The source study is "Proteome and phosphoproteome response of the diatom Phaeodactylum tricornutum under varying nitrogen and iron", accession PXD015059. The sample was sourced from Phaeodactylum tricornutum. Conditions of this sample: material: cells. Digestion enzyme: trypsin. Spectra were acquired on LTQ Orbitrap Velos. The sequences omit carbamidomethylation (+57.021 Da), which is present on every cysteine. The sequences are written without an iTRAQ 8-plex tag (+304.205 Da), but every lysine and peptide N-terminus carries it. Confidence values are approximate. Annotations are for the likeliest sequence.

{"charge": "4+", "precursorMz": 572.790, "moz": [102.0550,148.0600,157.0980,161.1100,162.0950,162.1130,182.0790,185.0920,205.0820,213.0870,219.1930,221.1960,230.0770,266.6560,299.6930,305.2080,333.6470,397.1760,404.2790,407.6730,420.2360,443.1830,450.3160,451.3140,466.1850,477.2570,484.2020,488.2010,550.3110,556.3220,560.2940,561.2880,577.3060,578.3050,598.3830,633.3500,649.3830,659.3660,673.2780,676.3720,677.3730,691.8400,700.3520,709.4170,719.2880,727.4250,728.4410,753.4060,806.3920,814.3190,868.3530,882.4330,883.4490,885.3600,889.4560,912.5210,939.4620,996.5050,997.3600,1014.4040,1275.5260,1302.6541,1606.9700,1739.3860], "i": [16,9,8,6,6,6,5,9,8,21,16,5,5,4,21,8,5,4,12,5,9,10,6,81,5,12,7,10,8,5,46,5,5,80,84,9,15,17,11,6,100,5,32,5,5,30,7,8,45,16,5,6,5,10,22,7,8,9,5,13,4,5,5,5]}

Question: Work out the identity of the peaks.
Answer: y1 at 451.3140 | y2 at 598.3830 | y2(2+) at 299.6930 | y3 at 727.4250 | y5 at 912.5210 | y9 at 1302.6541 | y10(2+) at 700.3520 | y12(2+) at 806.3920 | b1 at 420.2360 | b2 at 477.2570 | b3 at 578.3050 | b4 at 677.3730 | b6 at 889.4560 | y3-18 at 709.4170 | y10-17(2+) at 691.8400 | b3-18 at 560.2940 | b4-18 at 659.3660 | a3 at 550.3110 | a4 at 649.3830 | internal-PS-28 at 157.0980 | internal-PS at 185.0920 | internal-PD at 213.0870 | internal-DN at 230.0770 | internal-PDPSS at 484.2020 | Imm-E at 102.0550 | tag ion at 305.2080

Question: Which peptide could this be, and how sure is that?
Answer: DGTVPDPSSTDNAEFK
Chance of being right: 0.99
Not ruled out: -

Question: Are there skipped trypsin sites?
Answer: The peptide contains none.

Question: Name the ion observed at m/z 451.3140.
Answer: m/z 451.3140 = y1; the last residue (K), charge 1+.